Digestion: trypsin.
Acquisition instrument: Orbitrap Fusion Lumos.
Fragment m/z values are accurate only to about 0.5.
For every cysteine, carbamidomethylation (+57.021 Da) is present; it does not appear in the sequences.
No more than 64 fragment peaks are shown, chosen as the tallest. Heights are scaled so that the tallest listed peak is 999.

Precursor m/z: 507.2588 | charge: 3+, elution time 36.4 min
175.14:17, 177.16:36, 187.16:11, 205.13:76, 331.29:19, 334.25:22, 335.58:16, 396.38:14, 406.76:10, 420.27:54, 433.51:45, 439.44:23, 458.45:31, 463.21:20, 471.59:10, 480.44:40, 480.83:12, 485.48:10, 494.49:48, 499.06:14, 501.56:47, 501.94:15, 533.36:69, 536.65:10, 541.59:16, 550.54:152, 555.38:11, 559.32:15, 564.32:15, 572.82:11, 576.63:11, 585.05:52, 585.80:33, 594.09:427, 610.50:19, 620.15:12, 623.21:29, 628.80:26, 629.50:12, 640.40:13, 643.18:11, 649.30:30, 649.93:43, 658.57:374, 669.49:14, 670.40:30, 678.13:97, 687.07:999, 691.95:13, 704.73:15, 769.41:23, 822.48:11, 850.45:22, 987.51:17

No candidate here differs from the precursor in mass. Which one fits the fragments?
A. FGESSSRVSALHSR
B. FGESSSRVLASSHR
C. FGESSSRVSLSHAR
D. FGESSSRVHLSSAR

FGESSSRVHLSSAR, labeled D.

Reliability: 0.99
Peak labels: y4 = 420.27, y5 = 533.36, y6 = 670.40, y7 = 769.41, y8++ = 463.21, y10++ = 550.54, y11++ = 594.09, y12++ = 658.57, y13++ = 687.07, b2 = 205.13, b3 = 334.25, b8 = 850.45, b9 = 987.51, b9++ = 494.49, y13-H2O++ = 678.13, b12-H2O++ = 628.80, a2 = 177.16